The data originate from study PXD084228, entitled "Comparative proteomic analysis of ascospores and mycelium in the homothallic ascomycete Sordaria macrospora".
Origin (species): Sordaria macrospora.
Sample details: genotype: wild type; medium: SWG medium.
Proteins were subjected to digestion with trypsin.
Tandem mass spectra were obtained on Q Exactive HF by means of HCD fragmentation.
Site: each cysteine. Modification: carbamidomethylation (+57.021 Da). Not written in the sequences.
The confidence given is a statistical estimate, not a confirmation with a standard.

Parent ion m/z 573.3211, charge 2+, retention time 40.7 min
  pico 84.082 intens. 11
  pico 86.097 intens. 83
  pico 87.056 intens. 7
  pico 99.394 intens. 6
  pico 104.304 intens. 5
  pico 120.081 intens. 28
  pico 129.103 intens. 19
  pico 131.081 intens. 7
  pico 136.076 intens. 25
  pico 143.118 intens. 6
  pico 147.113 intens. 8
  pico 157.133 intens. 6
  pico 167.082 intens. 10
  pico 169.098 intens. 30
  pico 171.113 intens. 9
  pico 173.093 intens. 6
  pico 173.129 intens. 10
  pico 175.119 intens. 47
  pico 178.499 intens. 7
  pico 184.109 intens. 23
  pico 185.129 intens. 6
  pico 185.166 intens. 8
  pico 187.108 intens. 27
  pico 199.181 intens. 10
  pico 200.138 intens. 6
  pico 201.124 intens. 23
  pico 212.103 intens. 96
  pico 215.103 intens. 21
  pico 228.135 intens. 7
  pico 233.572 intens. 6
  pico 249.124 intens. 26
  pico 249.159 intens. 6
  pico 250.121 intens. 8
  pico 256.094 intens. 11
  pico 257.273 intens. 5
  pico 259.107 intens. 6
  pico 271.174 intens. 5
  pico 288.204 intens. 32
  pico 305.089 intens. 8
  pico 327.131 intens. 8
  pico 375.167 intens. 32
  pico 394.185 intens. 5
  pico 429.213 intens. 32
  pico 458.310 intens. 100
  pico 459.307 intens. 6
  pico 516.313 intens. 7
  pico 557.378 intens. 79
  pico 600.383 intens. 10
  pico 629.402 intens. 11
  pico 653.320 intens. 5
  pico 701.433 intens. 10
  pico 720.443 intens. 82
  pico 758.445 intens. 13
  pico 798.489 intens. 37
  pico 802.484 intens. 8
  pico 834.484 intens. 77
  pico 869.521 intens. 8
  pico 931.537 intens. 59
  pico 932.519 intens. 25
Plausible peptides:
1. VDPNYVGILR 99%
Theoretical neutral mass: 1144.6241 Da
Mass error: +3.1 ppm
Share of listed intensity explained: 64%
Taxon: Sordaria macrospora
Observed mass: 1144.628 Da
Annotation:
- y_1, 175.119
- y_2, 288.204
- y_4, 458.310
- y_5, 557.378
- y_6, 720.443
- y_7, 834.484
- y_8, 931.537
- b_2, 215.103
- y_2-NH3, 271.174
- a_2, 187.108
- GI-CO internal, 143.118
- GI internal, 171.113
- PN-CO internal, 184.109
- PN internal, 212.103
- DPN internal, 327.131
- PNY internal, 375.167
- immonium L/I, 86.097
- immonium N, 87.056
- immonium Y, 136.076